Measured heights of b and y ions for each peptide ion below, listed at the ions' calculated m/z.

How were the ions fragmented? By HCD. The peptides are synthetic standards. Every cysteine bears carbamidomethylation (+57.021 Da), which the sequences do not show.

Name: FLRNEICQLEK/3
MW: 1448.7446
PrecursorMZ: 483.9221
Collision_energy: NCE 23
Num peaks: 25
147.113 71 y1
209.134 3 b3 2+
259.153 8 y4 2+
261.160 42 b2
266.156 16 b4 2+
276.155 46 y2
330.677 229 b5 2+
339.168 139 y5 2+
387.219 152 b6 2+
389.239 79 y3
395.710 42 y6 2+
417.261 14 b3
460.231 3 y7 2+
467.234 44 b7 2+
517.298 146 y4
531.263 37 b8 2+
587.805 38 b9 2+
595.303 390 y9 2+
651.845 285 y10 2+
660.346 520 b5
677.329 999 y5
773.430 120 b6
790.413 69 y6
933.461 14 b7
1061.520 17 b8

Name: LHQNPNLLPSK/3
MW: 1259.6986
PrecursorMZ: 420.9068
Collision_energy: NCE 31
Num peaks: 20
147.113 155 y1
166.102 43 y3 2+
222.644 7 y4 2+
234.145 285 y2
247.130 14 b4 2+
251.150 281 b2
295.656 26 b5 2+
331.198 999 y3
352.677 47 b6 2+
379.209 196 b3
384.734 98 y7 2+
409.219 20 b7 2+
444.282 197 y4
493.252 438 b4
557.366 89 y5
590.305 16 b5
671.409 55 y6
704.347 98 b6
768.461 9 y7
817.432 51 b7

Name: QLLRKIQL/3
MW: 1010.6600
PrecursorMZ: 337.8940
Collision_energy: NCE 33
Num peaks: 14
132.102 939 y1
242.150 566 b2
260.160 64 y2
320.219 77 b5 2+
329.224 187 y5 2+
376.761 266 b6 2+
385.766 233 y6 2+
440.790 69 b7 2+
442.308 55 y7 2+
511.335 999 b4
639.430 193 b5
657.441 155 y5
752.514 117 b6
770.525 86 y6

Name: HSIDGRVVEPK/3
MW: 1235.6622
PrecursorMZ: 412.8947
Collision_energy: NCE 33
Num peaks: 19
147.113 427 y1
187.108 20 y3 2+
225.098 468 b2
244.166 999 y2
333.670 311 b6 2+
338.182 48 b3
383.204 215 b7 2+
392.737 203 y7 2+
432.738 353 b8 2+
453.209 176 b4
497.259 392 b9 2+
545.786 43 b10 2+
550.309 89 y10 2+
571.345 24 y5
765.400 29 b7
784.468 28 y7
864.469 44 b8
899.495 69 y8
993.511 17 b9

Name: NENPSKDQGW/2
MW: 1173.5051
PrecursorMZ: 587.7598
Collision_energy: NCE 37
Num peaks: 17
205.097 336 y1
244.093 999 b2
262.119 264 y2
358.136 217 b3
390.177 50 y3
409.196 197 y7 2+
455.188 11 b4
457.204 12 b8 2+
505.204 33 y4
633.299 246 y5
670.315 64 b6
720.331 202 y6
785.342 25 b7
817.384 679 y7
913.401 35 b8
931.427 78 y8
970.422 13 b9